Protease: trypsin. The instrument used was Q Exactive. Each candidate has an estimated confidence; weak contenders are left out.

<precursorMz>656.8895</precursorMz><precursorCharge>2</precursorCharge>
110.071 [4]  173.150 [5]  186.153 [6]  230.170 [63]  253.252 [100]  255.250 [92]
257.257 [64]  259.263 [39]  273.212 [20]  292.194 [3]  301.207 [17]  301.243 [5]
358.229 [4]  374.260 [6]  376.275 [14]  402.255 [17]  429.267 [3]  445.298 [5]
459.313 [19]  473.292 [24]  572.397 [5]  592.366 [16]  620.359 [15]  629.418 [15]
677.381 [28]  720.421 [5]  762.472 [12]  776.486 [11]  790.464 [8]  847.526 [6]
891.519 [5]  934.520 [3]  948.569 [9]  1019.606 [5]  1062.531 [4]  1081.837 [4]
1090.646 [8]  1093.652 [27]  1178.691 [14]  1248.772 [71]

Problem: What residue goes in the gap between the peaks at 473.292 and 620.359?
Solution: A residue mass of 147.068, that of phenylalanine (F), matches the observed gap of 147.067.

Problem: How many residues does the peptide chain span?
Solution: Residues: 8.

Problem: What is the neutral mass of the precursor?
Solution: Computed: 1311.764 Da. Method: (m/z − 1.00728) × 2.

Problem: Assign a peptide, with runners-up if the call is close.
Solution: [TMT6plex]-ATAFGLM[Oxidation]K[TMT6plex]
Reliability: 99%

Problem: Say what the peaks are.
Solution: intact tag = 230.170; a1 = 273.212; b1 = 301.207; a2 = 374.260; y1 = 376.275; b2 = 402.255; a3 = 445.298; y2-CH4SO = 459.313; b3 = 473.292; y3-CH4SO = 572.397; a4 = 592.366; b4 = 620.359; y4-CH4SO = 629.418; b5 = 677.381; a6 = 762.472; y5-CH4SO = 776.486; b6 = 790.464; y6-CH4SO = 847.526; y7-CH4SO = 948.569

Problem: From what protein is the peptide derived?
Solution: Glucose-1-phosphate adenylyltransferase (KIW84_053106, A0A9D5AFT4, Pisum sativum), residues 243 to 250 (not unique: other genes encoding it, 2).